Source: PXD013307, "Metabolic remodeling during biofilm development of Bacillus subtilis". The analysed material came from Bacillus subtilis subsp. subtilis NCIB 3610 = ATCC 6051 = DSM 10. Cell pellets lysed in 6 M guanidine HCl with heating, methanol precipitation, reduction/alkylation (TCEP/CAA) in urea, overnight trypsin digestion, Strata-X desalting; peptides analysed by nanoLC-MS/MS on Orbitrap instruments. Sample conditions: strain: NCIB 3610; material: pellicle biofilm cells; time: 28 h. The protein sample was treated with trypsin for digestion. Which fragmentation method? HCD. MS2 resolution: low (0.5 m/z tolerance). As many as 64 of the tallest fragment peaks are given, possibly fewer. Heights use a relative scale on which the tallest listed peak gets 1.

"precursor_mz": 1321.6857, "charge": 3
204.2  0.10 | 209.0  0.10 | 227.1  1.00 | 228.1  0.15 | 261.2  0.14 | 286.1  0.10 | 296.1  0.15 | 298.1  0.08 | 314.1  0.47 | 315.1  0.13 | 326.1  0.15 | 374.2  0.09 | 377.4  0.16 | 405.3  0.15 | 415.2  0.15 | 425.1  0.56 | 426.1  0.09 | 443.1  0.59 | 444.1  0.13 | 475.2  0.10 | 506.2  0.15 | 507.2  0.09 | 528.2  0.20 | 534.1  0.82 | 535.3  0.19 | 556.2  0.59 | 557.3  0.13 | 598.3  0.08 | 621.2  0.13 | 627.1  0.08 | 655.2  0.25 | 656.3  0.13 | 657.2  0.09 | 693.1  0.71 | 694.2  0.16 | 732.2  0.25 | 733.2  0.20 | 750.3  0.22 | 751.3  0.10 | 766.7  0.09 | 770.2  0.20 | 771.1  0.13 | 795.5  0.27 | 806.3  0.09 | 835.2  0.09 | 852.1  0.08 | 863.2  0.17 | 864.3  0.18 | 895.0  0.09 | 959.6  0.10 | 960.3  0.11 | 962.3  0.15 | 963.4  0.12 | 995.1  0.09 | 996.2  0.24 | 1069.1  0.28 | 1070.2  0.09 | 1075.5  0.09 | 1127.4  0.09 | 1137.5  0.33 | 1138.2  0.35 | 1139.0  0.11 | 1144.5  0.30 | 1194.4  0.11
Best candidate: [-17.0265]-QPVPESEIVDNEADALHFAESIGFPVIIRPAYTLGGK
Confidence: confident
Competing matches: none close
Chemical formula: C181H276N44O56
Monoisotopic mass: 3962.0102 Da
Precursor mass error: +6.3 ppm
Share of listed intensity explained: 34%
Bonds covered: 18 of 36
Source protein: Carbamoyl phosphate synthase arginine-specific large chain (carB, P18185)
Protein positions: 141-177
Fragment ions:
y2 204.2
b2 209.0
y3 261.2
y4 374.2
b4 405.3
y5 475.2
b5 534.1
b5 isotope 535.3
b6 621.2
y13++ 693.1
b7-H2O 732.2
b7 750.3
b7 isotope 751.3
y8 806.3
b8 863.2
y17++ 895.0
y18++ 959.6
b9 or y9 962.3
y19++ 995.1
y20++ 1069.1
y10 1075.5
y21++ 1137.5